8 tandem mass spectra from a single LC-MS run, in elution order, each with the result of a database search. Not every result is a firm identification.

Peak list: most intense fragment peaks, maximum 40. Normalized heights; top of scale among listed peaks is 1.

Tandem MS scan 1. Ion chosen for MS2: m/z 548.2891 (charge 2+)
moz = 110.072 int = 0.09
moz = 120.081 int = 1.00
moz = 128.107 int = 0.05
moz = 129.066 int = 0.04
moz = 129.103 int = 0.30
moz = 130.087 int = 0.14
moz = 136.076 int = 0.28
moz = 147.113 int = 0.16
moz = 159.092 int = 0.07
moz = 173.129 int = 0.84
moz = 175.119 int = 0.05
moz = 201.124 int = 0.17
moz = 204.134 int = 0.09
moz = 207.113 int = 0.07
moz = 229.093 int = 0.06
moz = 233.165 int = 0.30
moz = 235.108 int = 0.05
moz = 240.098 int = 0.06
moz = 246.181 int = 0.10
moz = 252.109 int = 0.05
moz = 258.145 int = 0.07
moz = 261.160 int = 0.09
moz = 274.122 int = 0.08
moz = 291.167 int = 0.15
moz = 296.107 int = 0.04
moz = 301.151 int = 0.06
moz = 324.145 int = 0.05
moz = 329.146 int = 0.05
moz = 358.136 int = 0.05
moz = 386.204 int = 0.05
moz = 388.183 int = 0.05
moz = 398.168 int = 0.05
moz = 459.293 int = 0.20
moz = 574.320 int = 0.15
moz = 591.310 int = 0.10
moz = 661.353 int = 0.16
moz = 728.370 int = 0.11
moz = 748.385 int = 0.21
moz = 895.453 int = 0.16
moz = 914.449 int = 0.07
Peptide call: SLFSSN(deam)GGVVK
Est. probability: 0.99
Identified fragments:
moz = 110.072 int = 0.09 ann = unknown
moz = 120.081 int = 1.00 ann = Imm-F
moz = 128.107 int = 0.05 ann = unknown
moz = 129.066 int = 0.04 ann = unknown
moz = 129.103 int = 0.30 ann = y1-18
moz = 130.087 int = 0.14 ann = y1-17
moz = 136.076 int = 0.28 ann = unknown
moz = 147.113 int = 0.16 ann = y1
moz = 159.092 int = 0.07 ann = unknown
moz = 173.129 int = 0.84 ann = a2
moz = 175.119 int = 0.05 ann = unknown
moz = 201.124 int = 0.17 ann = b2
moz = 204.134 int = 0.09 ann = unknown
moz = 207.113 int = 0.07 ann = int. FS-28
moz = 229.093 int = 0.06 ann = unknown
moz = 233.165 int = 0.30 ann = int. LF-28
moz = 235.108 int = 0.05 ann = int. FS
moz = 240.098 int = 0.06 ann = unknown
moz = 246.181 int = 0.10 ann = y2
moz = 252.109 int = 0.05 ann = unknown
moz = 258.145 int = 0.07 ann = unknown
moz = 261.160 int = 0.09 ann = int. LF
moz = 274.122 int = 0.08 ann = unknown
moz = 291.167 int = 0.15 ann = unknown
moz = 296.107 int = 0.04 ann = unknown
moz = 301.151 int = 0.06 ann = unknown
moz = 324.145 int = 0.05 ann = unknown
moz = 329.146 int = 0.05 ann = int. N(deam)GGV
moz = 358.136 int = 0.05 ann = unknown
moz = 386.204 int = 0.05 ann = unknown
moz = 388.183 int = 0.05 ann = unknown
moz = 398.168 int = 0.05 ann = unknown
moz = 459.293 int = 0.20 ann = y5
moz = 574.320 int = 0.15 ann = y6
moz = 591.310 int = 0.10 ann = unknown
moz = 661.353 int = 0.16 ann = y7
moz = 728.370 int = 0.11 ann = unknown
moz = 748.385 int = 0.21 ann = y8
moz = 895.453 int = 0.16 ann = y9
moz = 914.449 int = 0.07 ann = unknown

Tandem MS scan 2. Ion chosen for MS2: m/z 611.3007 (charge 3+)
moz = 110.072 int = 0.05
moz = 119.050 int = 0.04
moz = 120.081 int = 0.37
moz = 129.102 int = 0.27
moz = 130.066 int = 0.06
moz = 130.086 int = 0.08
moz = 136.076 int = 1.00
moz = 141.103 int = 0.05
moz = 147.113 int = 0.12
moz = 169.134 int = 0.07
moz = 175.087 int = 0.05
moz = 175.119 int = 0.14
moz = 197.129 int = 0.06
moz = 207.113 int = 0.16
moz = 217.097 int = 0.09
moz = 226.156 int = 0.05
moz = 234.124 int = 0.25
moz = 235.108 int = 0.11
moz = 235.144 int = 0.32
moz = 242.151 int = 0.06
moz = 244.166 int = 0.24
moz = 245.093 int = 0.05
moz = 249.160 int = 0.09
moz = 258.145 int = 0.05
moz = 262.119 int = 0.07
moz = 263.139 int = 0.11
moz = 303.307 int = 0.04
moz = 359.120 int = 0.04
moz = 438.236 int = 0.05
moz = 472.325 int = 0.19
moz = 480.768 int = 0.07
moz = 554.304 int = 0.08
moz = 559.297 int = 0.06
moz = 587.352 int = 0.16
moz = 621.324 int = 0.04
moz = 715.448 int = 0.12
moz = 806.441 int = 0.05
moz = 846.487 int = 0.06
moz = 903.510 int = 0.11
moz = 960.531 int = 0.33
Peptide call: VYIGGEDYEK(cam)EFTPK
Est. probability: 0.40
Alternative assignments: other, 0.60
Identified fragments:
moz = 110.072 int = 0.05 ann = unknown
moz = 119.050 int = 0.04 ann = unknown
moz = 120.081 int = 0.37 ann = Imm-F
moz = 129.102 int = 0.27 ann = y1-18
moz = 130.066 int = 0.06 ann = unknown
moz = 130.086 int = 0.08 ann = y1-17
moz = 136.076 int = 1.00 ann = Imm-Y
moz = 141.103 int = 0.05 ann = unknown
moz = 147.113 int = 0.12 ann = y1
moz = 169.134 int = 0.07 ann = unknown
moz = 175.087 int = 0.05 ann = unknown
moz = 175.119 int = 0.14 ann = unknown
moz = 197.129 int = 0.06 ann = unknown
moz = 207.113 int = 0.16 ann = unknown
moz = 217.097 int = 0.09 ann = unknown
moz = 226.156 int = 0.05 ann = y2-18
moz = 234.124 int = 0.25 ann = unknown
moz = 235.108 int = 0.11 ann = unknown
moz = 235.144 int = 0.32 ann = a2
moz = 242.151 int = 0.06 ann = unknown
moz = 244.166 int = 0.24 ann = y2
moz = 245.093 int = 0.05 ann = unknown
moz = 249.160 int = 0.09 ann = unknown
moz = 258.145 int = 0.05 ann = unknown
moz = 262.119 int = 0.07 ann = unknown
moz = 263.139 int = 0.11 ann = b2
moz = 303.307 int = 0.04 ann = unknown
moz = 359.120 int = 0.04 ann = int. GGED
moz = 438.236 int = 0.05 ann = unknown
moz = 472.325 int = 0.19 ann = unknown
moz = 480.768 int = 0.07 ann = unknown
moz = 554.304 int = 0.08 ann = unknown
moz = 559.297 int = 0.06 ann = unknown
moz = 587.352 int = 0.16 ann = unknown
moz = 621.324 int = 0.04 ann = y5
moz = 715.448 int = 0.12 ann = unknown
moz = 806.441 int = 0.05 ann = y6
moz = 846.487 int = 0.06 ann = unknown
moz = 903.510 int = 0.11 ann = unknown
moz = 960.531 int = 0.33 ann = unknown

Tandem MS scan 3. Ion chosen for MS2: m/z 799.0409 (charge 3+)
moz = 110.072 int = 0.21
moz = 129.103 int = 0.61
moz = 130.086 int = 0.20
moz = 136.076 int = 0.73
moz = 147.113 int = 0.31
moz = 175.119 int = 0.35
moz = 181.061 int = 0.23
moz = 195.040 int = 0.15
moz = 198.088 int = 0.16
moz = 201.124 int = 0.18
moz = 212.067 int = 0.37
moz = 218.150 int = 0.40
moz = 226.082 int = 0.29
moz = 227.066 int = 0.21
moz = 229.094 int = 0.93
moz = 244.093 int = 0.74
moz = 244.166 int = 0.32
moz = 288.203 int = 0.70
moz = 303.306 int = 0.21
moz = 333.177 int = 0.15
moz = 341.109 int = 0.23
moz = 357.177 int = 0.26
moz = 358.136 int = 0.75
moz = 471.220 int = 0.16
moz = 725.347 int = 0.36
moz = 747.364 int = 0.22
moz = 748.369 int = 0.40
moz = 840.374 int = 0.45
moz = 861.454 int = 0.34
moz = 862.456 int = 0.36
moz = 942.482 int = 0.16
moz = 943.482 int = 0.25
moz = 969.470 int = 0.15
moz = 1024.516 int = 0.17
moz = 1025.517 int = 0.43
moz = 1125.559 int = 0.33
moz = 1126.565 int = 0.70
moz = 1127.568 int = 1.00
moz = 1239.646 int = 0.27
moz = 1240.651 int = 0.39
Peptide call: QDILDDSGYVSAYKN(deam)AGTYDAK
Est. probability: 0.90
Identified fragments:
moz = 110.072 int = 0.21 ann = unknown
moz = 129.103 int = 0.61 ann = y1-18
moz = 130.086 int = 0.20 ann = y1-17
moz = 136.076 int = 0.73 ann = Imm-Y
moz = 147.113 int = 0.31 ann = y1
moz = 175.119 int = 0.35 ann = unknown
moz = 181.061 int = 0.23 ann = unknown
moz = 195.040 int = 0.15 ann = unknown
moz = 198.088 int = 0.16 ann = unknown
moz = 201.124 int = 0.18 ann = y2-17
moz = 212.067 int = 0.37 ann = unknown
moz = 218.150 int = 0.40 ann = y2
moz = 226.082 int = 0.29 ann = b2-18
moz = 227.066 int = 0.21 ann = b2-17
moz = 229.094 int = 0.93 ann = unknown
moz = 244.093 int = 0.74 ann = b2
moz = 244.166 int = 0.32 ann = unknown
moz = 288.203 int = 0.70 ann = unknown
moz = 303.306 int = 0.21 ann = unknown
moz = 333.177 int = 0.15 ann = y3
moz = 341.109 int = 0.23 ann = unknown
moz = 357.177 int = 0.26 ann = b3
moz = 358.136 int = 0.75 ann = unknown
moz = 471.220 int = 0.16 ann = unknown
moz = 725.347 int = 0.36 ann = y7
moz = 747.364 int = 0.22 ann = unknown
moz = 748.369 int = 0.40 ann = unknown
moz = 840.374 int = 0.45 ann = y8
moz = 861.454 int = 0.34 ann = unknown
moz = 862.456 int = 0.36 ann = unknown
moz = 942.482 int = 0.16 ann = unknown
moz = 943.482 int = 0.25 ann = unknown
moz = 969.470 int = 0.15 ann = unknown
moz = 1024.516 int = 0.17 ann = unknown
moz = 1025.517 int = 0.43 ann = unknown
moz = 1125.559 int = 0.33 ann = unknown
moz = 1126.565 int = 0.70 ann = unknown
moz = 1127.568 int = 1.00 ann = unknown
moz = 1239.646 int = 0.27 ann = unknown
moz = 1240.651 int = 0.39 ann = unknown

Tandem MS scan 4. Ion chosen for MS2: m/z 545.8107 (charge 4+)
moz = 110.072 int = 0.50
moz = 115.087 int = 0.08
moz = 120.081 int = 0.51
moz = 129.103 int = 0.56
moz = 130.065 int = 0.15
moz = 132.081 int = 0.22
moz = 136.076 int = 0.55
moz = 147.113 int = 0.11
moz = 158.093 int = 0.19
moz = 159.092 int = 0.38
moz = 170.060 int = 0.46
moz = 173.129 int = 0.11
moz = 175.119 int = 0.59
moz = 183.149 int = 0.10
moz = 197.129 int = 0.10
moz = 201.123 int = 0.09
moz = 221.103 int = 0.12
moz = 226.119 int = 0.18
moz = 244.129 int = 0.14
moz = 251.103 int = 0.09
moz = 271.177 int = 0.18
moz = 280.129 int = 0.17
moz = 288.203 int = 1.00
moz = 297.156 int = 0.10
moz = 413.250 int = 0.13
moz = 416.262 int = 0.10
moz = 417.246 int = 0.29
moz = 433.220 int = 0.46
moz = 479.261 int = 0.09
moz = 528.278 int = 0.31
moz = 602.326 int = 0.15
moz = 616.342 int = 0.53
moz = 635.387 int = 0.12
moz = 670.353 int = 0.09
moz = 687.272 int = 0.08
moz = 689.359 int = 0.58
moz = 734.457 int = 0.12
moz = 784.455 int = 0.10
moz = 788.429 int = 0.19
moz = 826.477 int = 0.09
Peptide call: (cam)-QKVQELQDKLSPLAQELR
Est. probability: 0.30
Alternative assignments: QK(cam)VQELQDKLSPLAQELR, 0.10; other, 0.60
The peaks do not settle the modification site.
Identified fragments (best match):
moz = 110.072 int = 0.50 ann = unknown
moz = 115.087 int = 0.08 ann = unknown
moz = 120.081 int = 0.51 ann = unknown
moz = 129.103 int = 0.56 ann = unknown
moz = 130.065 int = 0.15 ann = unknown
moz = 132.081 int = 0.22 ann = unknown
moz = 136.076 int = 0.55 ann = unknown
moz = 147.113 int = 0.11 ann = unknown
moz = 158.093 int = 0.19 ann = a1
moz = 159.092 int = 0.38 ann = unknown
moz = 170.060 int = 0.46 ann = unknown
moz = 173.129 int = 0.11 ann = unknown
moz = 175.119 int = 0.59 ann = y1
moz = 183.149 int = 0.10 ann = unknown
moz = 197.129 int = 0.10 ann = unknown
moz = 201.123 int = 0.09 ann = unknown
moz = 221.103 int = 0.12 ann = unknown
moz = 226.119 int = 0.18 ann = unknown
moz = 244.129 int = 0.14 ann = unknown
moz = 251.103 int = 0.09 ann = unknown
moz = 271.177 int = 0.18 ann = y2-17
moz = 280.129 int = 0.17 ann = unknown
moz = 288.203 int = 1.00 ann = y2
moz = 297.156 int = 0.10 ann = b2-17
moz = 413.250 int = 0.13 ann = b3
moz = 416.262 int = 0.10 ann = unknown
moz = 417.246 int = 0.29 ann = y3
moz = 433.220 int = 0.46 ann = unknown
moz = 479.261 int = 0.09 ann = unknown
moz = 528.278 int = 0.31 ann = y4-17
moz = 602.326 int = 0.15 ann = unknown
moz = 616.342 int = 0.53 ann = y5
moz = 635.387 int = 0.12 ann = unknown
moz = 670.353 int = 0.09 ann = b5
moz = 687.272 int = 0.08 ann = unknown
moz = 689.359 int = 0.58 ann = unknown
moz = 734.457 int = 0.12 ann = unknown
moz = 784.455 int = 0.10 ann = unknown
moz = 788.429 int = 0.19 ann = unknown
moz = 826.477 int = 0.09 ann = y7

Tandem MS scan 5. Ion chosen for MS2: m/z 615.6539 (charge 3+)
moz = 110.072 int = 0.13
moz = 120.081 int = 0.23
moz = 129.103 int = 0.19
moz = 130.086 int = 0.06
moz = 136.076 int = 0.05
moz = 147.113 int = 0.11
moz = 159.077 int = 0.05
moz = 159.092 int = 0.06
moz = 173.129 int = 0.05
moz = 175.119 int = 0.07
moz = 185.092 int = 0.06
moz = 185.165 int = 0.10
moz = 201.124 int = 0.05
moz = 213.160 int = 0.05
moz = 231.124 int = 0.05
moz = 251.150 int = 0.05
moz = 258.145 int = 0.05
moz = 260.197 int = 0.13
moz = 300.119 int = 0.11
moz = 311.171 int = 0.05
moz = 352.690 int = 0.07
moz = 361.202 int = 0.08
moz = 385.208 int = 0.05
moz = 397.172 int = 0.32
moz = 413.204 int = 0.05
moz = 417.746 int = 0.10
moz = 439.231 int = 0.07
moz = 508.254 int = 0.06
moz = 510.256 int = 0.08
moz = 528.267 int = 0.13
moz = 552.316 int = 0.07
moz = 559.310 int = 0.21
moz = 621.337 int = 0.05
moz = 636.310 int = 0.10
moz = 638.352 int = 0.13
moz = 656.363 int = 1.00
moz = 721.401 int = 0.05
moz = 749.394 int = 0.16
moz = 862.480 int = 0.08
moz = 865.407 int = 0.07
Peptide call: QLHLEGALC(cam)WKSTSGR at M+2
Est. probability: 0.55
Alternative assignments: other, 0.45
Identified fragments:
moz = 110.072 int = 0.13 ann = Imm-H
moz = 120.081 int = 0.23 ann = unknown
moz = 129.103 int = 0.19 ann = unknown
moz = 130.086 int = 0.06 ann = unknown
moz = 136.076 int = 0.05 ann = unknown
moz = 147.113 int = 0.11 ann = unknown
moz = 159.077 int = 0.05 ann = unknown
moz = 159.092 int = 0.06 ann = Imm-W
moz = 173.129 int = 0.05 ann = unknown
moz = 175.119 int = 0.07 ann = y1
moz = 185.092 int = 0.06 ann = unknown
moz = 185.165 int = 0.10 ann = unknown
moz = 201.124 int = 0.05 ann = unknown
moz = 213.160 int = 0.05 ann = unknown
moz = 231.124 int = 0.05 ann = unknown
moz = 251.150 int = 0.05 ann = unknown
moz = 258.145 int = 0.05 ann = unknown
moz = 260.197 int = 0.13 ann = unknown
moz = 300.119 int = 0.11 ann = unknown
moz = 311.171 int = 0.05 ann = b5^2
moz = 352.690 int = 0.07 ann = unknown
moz = 361.202 int = 0.08 ann = b3-18
moz = 385.208 int = 0.05 ann = unknown
moz = 397.172 int = 0.32 ann = unknown
moz = 413.204 int = 0.05 ann = unknown
moz = 417.746 int = 0.10 ann = unknown
moz = 439.231 int = 0.07 ann = unknown
moz = 508.254 int = 0.06 ann = unknown
moz = 510.256 int = 0.08 ann = unknown
moz = 528.267 int = 0.13 ann = unknown
moz = 552.316 int = 0.07 ann = unknown
moz = 559.310 int = 0.21 ann = unknown
moz = 621.337 int = 0.05 ann = b5
moz = 636.310 int = 0.10 ann = unknown
moz = 638.352 int = 0.13 ann = unknown
moz = 656.363 int = 1.00 ann = unknown
moz = 721.401 int = 0.05 ann = a7
moz = 749.394 int = 0.16 ann = b7
moz = 862.480 int = 0.08 ann = b8
moz = 865.407 int = 0.07 ann = unknown

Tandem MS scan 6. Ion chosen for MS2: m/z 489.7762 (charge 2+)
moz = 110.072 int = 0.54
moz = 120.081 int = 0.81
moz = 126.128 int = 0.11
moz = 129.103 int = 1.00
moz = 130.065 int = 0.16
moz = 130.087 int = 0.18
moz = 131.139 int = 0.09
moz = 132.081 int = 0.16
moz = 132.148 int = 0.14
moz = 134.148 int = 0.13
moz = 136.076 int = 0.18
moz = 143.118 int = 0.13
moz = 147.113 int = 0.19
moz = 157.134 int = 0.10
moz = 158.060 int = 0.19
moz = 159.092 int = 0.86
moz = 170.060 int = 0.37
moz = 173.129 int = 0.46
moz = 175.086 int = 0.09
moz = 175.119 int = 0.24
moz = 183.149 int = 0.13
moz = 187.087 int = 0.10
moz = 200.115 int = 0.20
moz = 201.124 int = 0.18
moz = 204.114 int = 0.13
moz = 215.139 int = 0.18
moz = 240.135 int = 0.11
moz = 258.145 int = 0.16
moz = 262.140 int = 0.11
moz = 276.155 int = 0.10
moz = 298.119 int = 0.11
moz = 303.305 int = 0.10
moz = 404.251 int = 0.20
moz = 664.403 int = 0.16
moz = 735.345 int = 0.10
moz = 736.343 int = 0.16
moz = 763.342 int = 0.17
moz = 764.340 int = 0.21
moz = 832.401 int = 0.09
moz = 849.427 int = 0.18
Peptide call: WQFIKEK
Est. probability: 0.98
Identified fragments:
moz = 110.072 int = 0.54 ann = unknown
moz = 120.081 int = 0.81 ann = Imm-F
moz = 126.128 int = 0.11 ann = unknown
moz = 129.103 int = 1.00 ann = y1-18
moz = 130.065 int = 0.16 ann = unknown
moz = 130.087 int = 0.18 ann = y1-17
moz = 131.139 int = 0.09 ann = unknown
moz = 132.081 int = 0.16 ann = unknown
moz = 132.148 int = 0.14 ann = unknown
moz = 134.148 int = 0.13 ann = unknown
moz = 136.076 int = 0.18 ann = unknown
moz = 143.118 int = 0.13 ann = unknown
moz = 147.113 int = 0.19 ann = y1
moz = 157.134 int = 0.10 ann = unknown
moz = 158.060 int = 0.19 ann = unknown
moz = 159.092 int = 0.86 ann = Imm-W
moz = 170.060 int = 0.37 ann = unknown
moz = 173.129 int = 0.46 ann = unknown
moz = 175.086 int = 0.09 ann = unknown
moz = 175.119 int = 0.24 ann = unknown
moz = 183.149 int = 0.13 ann = unknown
moz = 187.087 int = 0.10 ann = unknown
moz = 200.115 int = 0.20 ann = unknown
moz = 201.124 int = 0.18 ann = unknown
moz = 204.114 int = 0.13 ann = unknown
moz = 215.139 int = 0.18 ann = unknown
moz = 240.135 int = 0.11 ann = unknown
moz = 258.145 int = 0.16 ann = y2-18
moz = 262.140 int = 0.11 ann = unknown
moz = 276.155 int = 0.10 ann = y2
moz = 298.119 int = 0.11 ann = b2-17
moz = 303.305 int = 0.10 ann = unknown
moz = 404.251 int = 0.20 ann = y3
moz = 664.403 int = 0.16 ann = y5
moz = 735.345 int = 0.10 ann = unknown
moz = 736.343 int = 0.16 ann = unknown
moz = 763.342 int = 0.17 ann = unknown
moz = 764.340 int = 0.21 ann = unknown
moz = 832.401 int = 0.09 ann = unknown
moz = 849.427 int = 0.18 ann = unknown

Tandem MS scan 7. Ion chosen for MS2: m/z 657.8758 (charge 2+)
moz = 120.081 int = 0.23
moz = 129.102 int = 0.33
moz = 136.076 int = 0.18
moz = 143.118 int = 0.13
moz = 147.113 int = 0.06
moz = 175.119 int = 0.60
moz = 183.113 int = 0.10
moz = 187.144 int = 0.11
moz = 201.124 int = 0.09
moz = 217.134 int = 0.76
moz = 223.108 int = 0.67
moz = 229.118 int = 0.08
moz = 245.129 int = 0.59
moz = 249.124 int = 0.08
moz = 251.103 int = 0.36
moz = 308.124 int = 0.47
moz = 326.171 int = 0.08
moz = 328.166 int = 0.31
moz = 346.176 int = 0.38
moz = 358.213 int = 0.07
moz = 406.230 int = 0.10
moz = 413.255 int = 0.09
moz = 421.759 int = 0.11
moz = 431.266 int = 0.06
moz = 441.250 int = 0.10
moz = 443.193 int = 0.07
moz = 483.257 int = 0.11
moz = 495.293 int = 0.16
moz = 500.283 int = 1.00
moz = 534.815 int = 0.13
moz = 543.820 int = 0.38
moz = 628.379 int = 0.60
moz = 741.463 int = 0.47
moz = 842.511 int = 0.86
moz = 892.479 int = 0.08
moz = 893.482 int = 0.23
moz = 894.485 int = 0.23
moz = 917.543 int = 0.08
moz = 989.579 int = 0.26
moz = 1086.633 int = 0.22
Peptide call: LDPFTIKPLDR
Est. probability: 0.99
Identified fragments:
moz = 120.081 int = 0.23 ann = Imm-F
moz = 129.102 int = 0.33 ann = unknown
moz = 136.076 int = 0.18 ann = unknown
moz = 143.118 int = 0.13 ann = unknown
moz = 147.113 int = 0.06 ann = unknown
moz = 175.119 int = 0.60 ann = y1
moz = 183.113 int = 0.10 ann = unknown
moz = 187.144 int = 0.11 ann = unknown
moz = 201.124 int = 0.09 ann = a2
moz = 217.134 int = 0.76 ann = int. PF-28
moz = 223.108 int = 0.67 ann = unknown
moz = 229.118 int = 0.08 ann = b2
moz = 245.129 int = 0.59 ann = int. PF
moz = 249.124 int = 0.08 ann = int. FT
moz = 251.103 int = 0.36 ann = unknown
moz = 308.124 int = 0.47 ann = unknown
moz = 326.171 int = 0.08 ann = b3
moz = 328.166 int = 0.31 ann = int. PFT-18
moz = 346.176 int = 0.38 ann = int. PFT
moz = 358.213 int = 0.07 ann = unknown
moz = 406.230 int = 0.10 ann = unknown
moz = 413.255 int = 0.09 ann = unknown
moz = 421.759 int = 0.11 ann = y7^2
moz = 431.266 int = 0.06 ann = unknown
moz = 441.250 int = 0.10 ann = unknown
moz = 443.193 int = 0.07 ann = unknown
moz = 483.257 int = 0.11 ann = y4-17
moz = 495.293 int = 0.16 ann = y8^2
moz = 500.283 int = 1.00 ann = y4
moz = 534.815 int = 0.13 ann = y9-18^2
moz = 543.820 int = 0.38 ann = y9^2
moz = 628.379 int = 0.60 ann = y5
moz = 741.463 int = 0.47 ann = y6
moz = 842.511 int = 0.86 ann = y7
moz = 892.479 int = 0.08 ann = unknown
moz = 893.482 int = 0.23 ann = unknown
moz = 894.485 int = 0.23 ann = unknown
moz = 917.543 int = 0.08 ann = unknown
moz = 989.579 int = 0.26 ann = y8
moz = 1086.633 int = 0.22 ann = y9

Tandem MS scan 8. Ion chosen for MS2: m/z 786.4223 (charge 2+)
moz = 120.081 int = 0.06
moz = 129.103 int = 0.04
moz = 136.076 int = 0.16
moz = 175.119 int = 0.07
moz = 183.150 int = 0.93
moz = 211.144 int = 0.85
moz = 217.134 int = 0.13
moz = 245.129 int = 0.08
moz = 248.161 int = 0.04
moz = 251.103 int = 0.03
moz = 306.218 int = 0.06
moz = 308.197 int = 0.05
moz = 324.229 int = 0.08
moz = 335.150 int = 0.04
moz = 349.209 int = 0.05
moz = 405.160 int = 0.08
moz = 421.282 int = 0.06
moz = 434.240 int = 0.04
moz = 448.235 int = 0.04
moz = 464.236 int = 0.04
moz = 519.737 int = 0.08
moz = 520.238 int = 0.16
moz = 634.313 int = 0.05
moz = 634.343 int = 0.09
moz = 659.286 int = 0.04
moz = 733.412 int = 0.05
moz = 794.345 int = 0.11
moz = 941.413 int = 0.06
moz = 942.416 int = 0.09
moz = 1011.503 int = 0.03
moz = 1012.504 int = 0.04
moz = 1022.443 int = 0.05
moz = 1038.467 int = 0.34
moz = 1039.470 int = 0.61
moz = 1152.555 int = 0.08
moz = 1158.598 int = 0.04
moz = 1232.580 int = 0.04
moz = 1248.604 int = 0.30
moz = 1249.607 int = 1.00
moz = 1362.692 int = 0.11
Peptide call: LPIPLPFC(cam)WLC(cam)R
Est. probability: 0.90
Identified fragments:
moz = 120.081 int = 0.06 ann = Imm-F
moz = 129.103 int = 0.04 ann = unknown
moz = 136.076 int = 0.16 ann = unknown
moz = 175.119 int = 0.07 ann = y1
moz = 183.150 int = 0.93 ann = a2
moz = 211.144 int = 0.85 ann = b2
moz = 217.134 int = 0.13 ann = int. PF-28
moz = 245.129 int = 0.08 ann = int. PF
moz = 248.161 int = 0.04 ann = unknown
moz = 251.103 int = 0.03 ann = unknown
moz = 306.218 int = 0.06 ann = b3-18
moz = 308.197 int = 0.05 ann = int. PIP
moz = 324.229 int = 0.08 ann = b3
moz = 335.150 int = 0.04 ann = y2
moz = 349.209 int = 0.05 ann = unknown
moz = 405.160 int = 0.08 ann = int. PFC(cam)
moz = 421.282 int = 0.06 ann = b4
moz = 434.240 int = 0.04 ann = unknown
moz = 448.235 int = 0.04 ann = y3
moz = 464.236 int = 0.04 ann = unknown
moz = 519.737 int = 0.08 ann = y7^2
moz = 520.238 int = 0.16 ann = unknown
moz = 634.313 int = 0.05 ann = y4
moz = 634.343 int = 0.09 ann = unknown
moz = 659.286 int = 0.04 ann = unknown
moz = 733.412 int = 0.05 ann = unknown
moz = 794.345 int = 0.11 ann = y5
moz = 941.413 int = 0.06 ann = y6
moz = 942.416 int = 0.09 ann = unknown
moz = 1011.503 int = 0.03 ann = unknown
moz = 1012.504 int = 0.04 ann = unknown
moz = 1022.443 int = 0.05 ann = unknown
moz = 1038.467 int = 0.34 ann = y7
moz = 1039.470 int = 0.61 ann = unknown
moz = 1152.555 int = 0.08 ann = unknown
moz = 1158.598 int = 0.04 ann = unknown
moz = 1232.580 int = 0.04 ann = unknown
moz = 1248.604 int = 0.30 ann = y9
moz = 1249.607 int = 1.00 ann = unknown
moz = 1362.692 int = 0.11 ann = unknown

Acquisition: Species sampled: Mus musculus. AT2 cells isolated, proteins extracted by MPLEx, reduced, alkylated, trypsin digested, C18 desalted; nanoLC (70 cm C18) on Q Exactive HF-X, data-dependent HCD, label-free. Recorded for this sample: strain: C57BL/6J; material: isolated lung alveolar type 2 cells; genotype: wild type (WT/CreERT). Protease: trypsin. Fragmentation = HCD.